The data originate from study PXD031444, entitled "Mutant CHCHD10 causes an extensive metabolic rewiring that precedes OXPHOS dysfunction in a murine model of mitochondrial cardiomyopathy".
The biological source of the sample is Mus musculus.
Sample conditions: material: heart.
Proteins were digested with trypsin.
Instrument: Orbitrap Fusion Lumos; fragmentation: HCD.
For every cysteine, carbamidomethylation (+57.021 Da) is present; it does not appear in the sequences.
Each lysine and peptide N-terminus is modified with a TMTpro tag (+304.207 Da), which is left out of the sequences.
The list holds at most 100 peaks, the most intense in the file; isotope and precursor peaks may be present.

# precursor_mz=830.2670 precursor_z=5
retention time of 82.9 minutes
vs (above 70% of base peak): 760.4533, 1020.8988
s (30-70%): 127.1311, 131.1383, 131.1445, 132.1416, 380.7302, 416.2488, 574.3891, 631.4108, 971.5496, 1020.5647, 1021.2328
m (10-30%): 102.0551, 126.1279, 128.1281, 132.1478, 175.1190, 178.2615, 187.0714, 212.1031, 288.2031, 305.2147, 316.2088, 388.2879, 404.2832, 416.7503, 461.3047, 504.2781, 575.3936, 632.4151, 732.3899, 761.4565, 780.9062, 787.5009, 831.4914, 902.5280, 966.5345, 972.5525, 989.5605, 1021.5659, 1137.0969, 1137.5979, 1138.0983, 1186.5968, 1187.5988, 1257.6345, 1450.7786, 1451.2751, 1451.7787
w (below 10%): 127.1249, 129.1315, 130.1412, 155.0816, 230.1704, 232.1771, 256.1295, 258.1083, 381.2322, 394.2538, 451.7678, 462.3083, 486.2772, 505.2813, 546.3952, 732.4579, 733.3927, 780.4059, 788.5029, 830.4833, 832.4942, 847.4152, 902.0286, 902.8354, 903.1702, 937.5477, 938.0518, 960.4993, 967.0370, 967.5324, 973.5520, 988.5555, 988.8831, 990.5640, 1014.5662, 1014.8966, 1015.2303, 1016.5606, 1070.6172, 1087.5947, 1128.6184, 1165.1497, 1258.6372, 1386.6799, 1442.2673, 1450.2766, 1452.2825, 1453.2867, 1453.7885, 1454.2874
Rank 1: VGLGEAASVPGTVKPEDKLEAPELDLDSELR
Assignment confidence: confident, 99%
Modified residues: only the fixed ones
Molecular formula: C164[13C]21H307N39[15N]6O60
Calculated monoisotopic mass: 4146.2882 Da
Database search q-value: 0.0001
Order not shown by the fragments: P10-K14, P15-D17, K18-L19, P22-E23, L26-D27, S28-E29
Fragment ions:
mz,ion
760.4533,b5+
1020.8988,y22+++ M+1
131.1445,reporter
132.1416,reporter
1021.2328,y22+++ M+2
971.5496,b8-H2O+
574.3891,b3+
127.1311,reporter
631.4108,b4+
1020.5647,y22+++
131.1383,reporter
761.4565,b5+ M+1
132.1478,reporter
504.2781,y4+
1137.5979,y17++ M+1
972.5525,b8-H2O+ M+1
126.1279,reporter
787.5009,int PGTVK
187.0714,int GE
1186.5968,y10+
461.3047,b2+
404.2832,b1+
732.3899,y6+
1137.0969,y17++
902.5280,b7+
1021.5659,y22+++ M+3
128.1281,reporter
288.2031,y2+
1187.5988,y10+ M+1
989.5605,b8+
305.2147,tag ion
1257.6345,y11+
1138.0983,y17++ M+2
175.1190,y1+
966.5345,y14++
102.0551,imm(E)
575.3936,b3+ M+1
632.4151,b4+ M+1
788.5029,int PGTVK M+1
1258.6372,y11+ M+1
256.1295,int PGT
733.3927,y6+ M+1
967.0370,y14++ M+1
505.2813,y4+ M+1
960.4993,y8+
1070.6172,b9-H2O+
127.1249,reporter
732.4579,a5+
1386.6799,y12+
847.4152,y7+
546.3952,a3+
130.1412,reporter
129.1315,reporter
973.5520,b8-H2O+ M+2
967.5324,y14++ M+2
155.0816,int PG
990.5640,b8+ M+1
462.3083,b2+ M+1
1016.5606,int PEDKLE
258.1083,int GEA